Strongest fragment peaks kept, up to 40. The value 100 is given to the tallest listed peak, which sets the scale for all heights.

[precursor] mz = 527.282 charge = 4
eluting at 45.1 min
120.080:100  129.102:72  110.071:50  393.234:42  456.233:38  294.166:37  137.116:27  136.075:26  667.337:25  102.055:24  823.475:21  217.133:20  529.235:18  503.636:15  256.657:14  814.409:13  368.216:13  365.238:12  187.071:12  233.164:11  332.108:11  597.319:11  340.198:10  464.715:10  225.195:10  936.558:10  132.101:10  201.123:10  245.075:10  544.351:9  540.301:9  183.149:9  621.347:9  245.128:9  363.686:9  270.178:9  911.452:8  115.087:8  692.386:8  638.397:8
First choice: RHVFGESDELIGQKVAHAL
Probability correct: 0.99
Modifications: none; Elemental formula: C93H148N28O28; Explained intensity: 53%; Bonds covered: 12 of 18; From protein: Triosephosphate isomerase (TPI1, P60174); Residues: 100-118; Taxon: Homo sapiens; Neutral mass: 2105.099 Da
Interpreted peaks: y1 at 132.10 | y3 at 340.20 | y6 at 638.40 | y8 at 823.48 | y9 at 936.56 | b2 at 294.17 | b3 at 393.23 | b4 at 540.30 | b5 at 597.32 | b6^2 at 363.69 | b8^2 at 464.72 | b9^2 at 529.24 | a3 at 365.24 | int(GE) at 187.07 | int(DE) at 245.08 | int(ESD) at 332.11 | imm E at 102.06 | imm H at 110.07 | imm F at 120.08

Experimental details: Sample species: Homo sapiens. Fragmentation = HCD.